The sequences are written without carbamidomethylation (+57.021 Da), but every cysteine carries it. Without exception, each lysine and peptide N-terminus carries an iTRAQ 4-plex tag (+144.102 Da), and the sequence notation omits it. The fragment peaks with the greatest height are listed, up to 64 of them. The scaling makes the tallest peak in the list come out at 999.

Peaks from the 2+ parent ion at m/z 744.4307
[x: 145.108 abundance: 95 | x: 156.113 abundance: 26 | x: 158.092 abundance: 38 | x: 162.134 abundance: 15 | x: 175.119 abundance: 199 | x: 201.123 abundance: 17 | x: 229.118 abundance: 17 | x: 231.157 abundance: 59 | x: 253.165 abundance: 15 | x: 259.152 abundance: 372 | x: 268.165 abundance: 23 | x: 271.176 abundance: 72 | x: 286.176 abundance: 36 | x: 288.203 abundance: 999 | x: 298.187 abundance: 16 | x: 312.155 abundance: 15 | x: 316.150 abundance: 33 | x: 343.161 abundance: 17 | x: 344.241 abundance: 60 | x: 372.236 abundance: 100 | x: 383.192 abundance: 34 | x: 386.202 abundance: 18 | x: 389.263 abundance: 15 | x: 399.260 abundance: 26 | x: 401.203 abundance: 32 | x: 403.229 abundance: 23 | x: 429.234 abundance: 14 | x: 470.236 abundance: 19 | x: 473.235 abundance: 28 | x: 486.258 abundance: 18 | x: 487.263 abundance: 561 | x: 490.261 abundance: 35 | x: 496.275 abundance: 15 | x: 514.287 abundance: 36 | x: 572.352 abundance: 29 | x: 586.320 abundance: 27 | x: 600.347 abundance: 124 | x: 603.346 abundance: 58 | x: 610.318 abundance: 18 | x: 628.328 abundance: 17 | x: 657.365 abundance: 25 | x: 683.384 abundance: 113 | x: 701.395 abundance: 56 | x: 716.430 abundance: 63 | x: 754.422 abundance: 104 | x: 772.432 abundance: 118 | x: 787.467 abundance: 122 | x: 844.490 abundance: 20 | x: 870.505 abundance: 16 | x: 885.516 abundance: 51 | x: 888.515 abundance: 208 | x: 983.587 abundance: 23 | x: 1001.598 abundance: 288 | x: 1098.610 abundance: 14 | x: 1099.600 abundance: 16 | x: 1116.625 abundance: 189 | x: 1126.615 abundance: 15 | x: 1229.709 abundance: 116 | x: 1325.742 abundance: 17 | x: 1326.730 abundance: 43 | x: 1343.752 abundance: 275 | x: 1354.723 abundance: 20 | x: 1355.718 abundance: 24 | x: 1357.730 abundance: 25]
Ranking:
1) NIDLTAIISDLR: 0.99
Chemical formula: C62[13C]3H114N17[15N]O21; Explained intensity: 86%; Bond coverage: 11 of 11; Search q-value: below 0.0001; Stretches of unproven order: none
Marked peaks: cleaved tag at 145.11 | y1-NH3 at 158.09 | y1 at 175.12 | internal IS at 201.12 | internal ID at 229.12 | a1 at 231.16 | b1 at 259.15 | internal LTA-H2O at 268.17 | y2-NH3 at 271.18 | internal LTA at 286.18 | y2 at 288.20 | internal ISD at 316.15 | a2 at 344.24 | b2 at 372.24 | y3-NH3 at 386.20 | internal LTAI at 399.26 | internal DLTA at 401.20 | y3 at 403.23 | internal IISD at 429.23 | b3-NH3 at 470.24 | y4-NH3 at 473.24 | b3 at 487.26 | y4 at 490.26 | a4 at 572.35 | y5-NH3 at 586.32 | b4 at 600.35 | y5 at 603.35 | b5-H2O at 683.38 | b5 at 701.40 | y6 at 716.43 | b6-H2O at 754.42 | b6 at 772.43 | y7 at 787.47 | y8-H2O at 870.51 | b7 at 885.52 | y8 at 888.52 | y9-H2O at 983.59 | y9 at 1001.60 | y10-H2O at 1098.61 | y10-NH3 at 1099.60 | y10 at 1116.63 | y11 at 1229.71

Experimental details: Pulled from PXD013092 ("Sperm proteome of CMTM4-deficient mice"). Derived from Mus musculus. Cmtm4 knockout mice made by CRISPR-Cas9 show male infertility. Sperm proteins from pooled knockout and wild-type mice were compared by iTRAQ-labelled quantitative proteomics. Experimental condition: material: sperm; itraq mix: Cmtm4 knockout and wild type. The digesting enzyme was trypsin. Tandem mass spectra were obtained on Q Exactive.